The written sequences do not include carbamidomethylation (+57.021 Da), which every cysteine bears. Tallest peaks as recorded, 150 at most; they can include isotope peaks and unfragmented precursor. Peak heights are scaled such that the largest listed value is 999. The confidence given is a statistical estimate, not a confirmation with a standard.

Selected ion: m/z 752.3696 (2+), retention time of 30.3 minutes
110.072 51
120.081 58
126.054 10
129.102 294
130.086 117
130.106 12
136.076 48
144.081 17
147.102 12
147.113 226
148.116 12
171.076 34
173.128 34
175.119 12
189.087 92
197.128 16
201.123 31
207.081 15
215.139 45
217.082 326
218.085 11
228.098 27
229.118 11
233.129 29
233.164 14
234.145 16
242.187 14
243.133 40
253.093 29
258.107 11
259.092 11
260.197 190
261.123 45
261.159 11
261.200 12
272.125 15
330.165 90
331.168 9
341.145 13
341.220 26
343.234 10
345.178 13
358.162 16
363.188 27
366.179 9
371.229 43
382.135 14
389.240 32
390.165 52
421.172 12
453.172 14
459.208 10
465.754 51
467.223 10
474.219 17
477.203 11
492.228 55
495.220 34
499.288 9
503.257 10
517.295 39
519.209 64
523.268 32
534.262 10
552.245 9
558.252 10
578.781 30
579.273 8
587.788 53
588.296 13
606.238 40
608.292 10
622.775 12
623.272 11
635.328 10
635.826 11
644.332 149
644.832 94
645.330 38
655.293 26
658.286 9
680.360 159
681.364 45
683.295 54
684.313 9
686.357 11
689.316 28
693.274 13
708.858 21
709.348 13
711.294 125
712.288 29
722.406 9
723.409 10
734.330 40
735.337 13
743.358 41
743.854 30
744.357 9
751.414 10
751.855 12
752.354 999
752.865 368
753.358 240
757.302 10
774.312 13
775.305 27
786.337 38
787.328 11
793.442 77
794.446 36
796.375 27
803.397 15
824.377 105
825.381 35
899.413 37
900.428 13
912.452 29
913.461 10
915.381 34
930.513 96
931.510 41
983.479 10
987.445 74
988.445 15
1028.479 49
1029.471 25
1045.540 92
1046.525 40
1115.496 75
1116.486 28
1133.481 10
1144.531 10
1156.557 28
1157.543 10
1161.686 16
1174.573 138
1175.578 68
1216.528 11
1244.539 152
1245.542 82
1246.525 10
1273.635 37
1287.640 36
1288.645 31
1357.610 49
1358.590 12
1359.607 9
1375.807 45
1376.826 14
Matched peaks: 147.113: y1 +K, 260.197: y2 +L, 389.240: y3 +E, 517.295: y4 +Q, 680.360: y5 +Y, 793.442: y6 +I, 930.513: y7 +H, 465.754: y7^2, 1045.540: y8 +D, 523.268: y8^2, 1174.573: y9 +E, 587.788: y9^2, 1287.640: y10 +I, 644.332: y10^2, 708.858: y11^2 +E, 217.082: b2 +SE, 330.165: b3 +I, 459.208: b4 +E, 711.294: b6 +DH, 824.377: b7 +I, 987.445: b8 +Y, 1115.496: b9 +Q, 558.252: b9^2, 1244.539: b10 +E, 622.775: b10^2, 1357.610: b11 +L, 129.102: y1-H2O, 130.086: y1-NH3, 242.187: y2-H2O, 371.229: y3-H2O, 499.288: y4-H2O, 1156.557: y9-H2O, 1157.543: y9-NH3, 578.781: y9-H2O^2, 579.273: y9-NH3^2, 635.328: y10-H2O^2, 635.826: y10-NH3^2, 693.274: b6-H2O, 189.087: a2, 683.295: a6, 743.358: p-H2O^2, 215.139: int. EI-CO, 243.133: int. EI, 253.093: int. DH, 258.107: int. QE, 358.162: int. IED, 366.179: int. DHI, 382.135: int. EDH, 421.172: int. YQE, 495.220: int. IEDH, 110.072: imm H, 136.076: imm Y, 130.106: y1-H2O M+1, 148.116: y1 M+1, 218.085: b2 M+1, 261.200: y2 M+1, 331.168: b3 M+1, 623.272: b10^2 M+1, 644.832: y10^2 M+1, 645.330: y10^2 M+2, 681.364: y5 M+1, 743.854: p-H2O^2 M+1, 744.357: p-H2O^2 M+2, 794.446: y6 M+1, 825.381: b7 M+1, 931.510: y7 M+1, 988.445: b8 M+1, 1175.578: y9 M+1, 1245.542: b10 M+1, 1288.645: y10 M+1
Assignment: SEIEDHIYQELK (99%)
Chemical formula: C66H102N16O24; Theoretical neutral mass: 1502.7253 Da; Precursor mass error: -0.4 ppm; Matched intensity: 56%; Organism: Homo sapiens; Precursor neutral mass: 1502.725 Da

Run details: The sample under study is from Homo sapiens. Experimental condition: run type: fraction series; strain: Hep3B; material: cells; health: hepatocellular carcinoma; method: Q Exactive, data-dependent LC-MS/MS; fraction: fraction 20. Which fragmentation method? HCD.